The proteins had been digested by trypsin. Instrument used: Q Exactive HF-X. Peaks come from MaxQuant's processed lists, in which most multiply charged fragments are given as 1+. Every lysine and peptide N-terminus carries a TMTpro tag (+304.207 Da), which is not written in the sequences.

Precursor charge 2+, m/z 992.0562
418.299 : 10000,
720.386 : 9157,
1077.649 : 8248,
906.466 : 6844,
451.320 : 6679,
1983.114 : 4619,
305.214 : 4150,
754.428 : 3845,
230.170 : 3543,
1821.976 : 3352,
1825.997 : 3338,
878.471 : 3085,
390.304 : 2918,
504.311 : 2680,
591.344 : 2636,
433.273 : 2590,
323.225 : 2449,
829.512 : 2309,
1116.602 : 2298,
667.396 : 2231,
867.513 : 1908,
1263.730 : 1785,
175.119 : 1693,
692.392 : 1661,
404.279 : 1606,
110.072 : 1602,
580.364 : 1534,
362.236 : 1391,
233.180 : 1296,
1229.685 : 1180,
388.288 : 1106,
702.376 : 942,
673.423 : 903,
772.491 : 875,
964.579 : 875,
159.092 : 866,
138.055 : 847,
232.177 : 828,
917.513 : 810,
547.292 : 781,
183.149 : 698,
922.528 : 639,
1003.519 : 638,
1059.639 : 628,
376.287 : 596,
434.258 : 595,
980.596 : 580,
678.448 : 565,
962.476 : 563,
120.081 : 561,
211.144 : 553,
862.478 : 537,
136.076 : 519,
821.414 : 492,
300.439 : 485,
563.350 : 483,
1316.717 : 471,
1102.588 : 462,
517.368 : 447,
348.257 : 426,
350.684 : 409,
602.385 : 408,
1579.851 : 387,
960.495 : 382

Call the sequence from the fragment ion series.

The 2+ precursor at m/z 992.0562 corresponds to a neutral mass of 1982.098 Da.

y series read C-terminus first; origin at water plus a proton (19.018):
y1 451.320: +432.302 = K(+304.21)
y2 580.364: +129.044 = E
y3 667.396: +87.032 = S
y4 754.428: +87.032 = S
y5 867.513: +113.085 = L/I
y6 980.596: +113.083 = L/I
y7 1077.649: +97.053 = P
y8 1263.730: +186.081 = W
Going from the last y ion to the whole peptide (MH+): 719.38 = residues not identified by this step

b ladder (N-terminus first), start = proton (1.007):
b1 362.236: +361.229 = G with the terminal +304.21
b2 433.273: +71.037 = A
b3 504.311: +71.038 = A
b4 591.344: +87.033 = S
b5 720.386: +129.042 = E
b6 906.466: +186.080 = W
b7 1003.519: +97.053 = P
b8 1116.602: +113.083 = L/I
b9 1229.685: +113.083 = L/I
b10 1316.717: +87.032 = S
(MH+ - H2O) less the final b ion: 648.38 = residues not identified by this step

Spectrum assigned to GAASEWPLLSSEK (calc. 1982.097 Da). Caveat: nothing in these steps tells L from I.

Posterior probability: 0.99
Identified fragments: b5+ = 720.386, y7+ = 1077.649, b6+ = 906.466, y1+ = 451.320, p+ = 1983.114, cleaved tag = 305.214, y4+ = 754.428, a6+ = 878.471, b3+ = 504.311, b4+ = 591.344, b2+ = 433.273, b8+ = 1116.602, y3+ = 667.396, y5+ = 867.513, y8+ = 1263.730, a5+ = 692.392, y2+ = 580.364, b1+ = 362.236, b9+ = 1229.685, b5-H2O+ = 702.376, imm. W = 159.092, PL-CO internal = 183.149, b7+ = 1003.519, y7-H2O+ = 1059.639, y6+ = 980.596, PL internal = 211.144, a4+ = 563.350, b10+ = 1316.717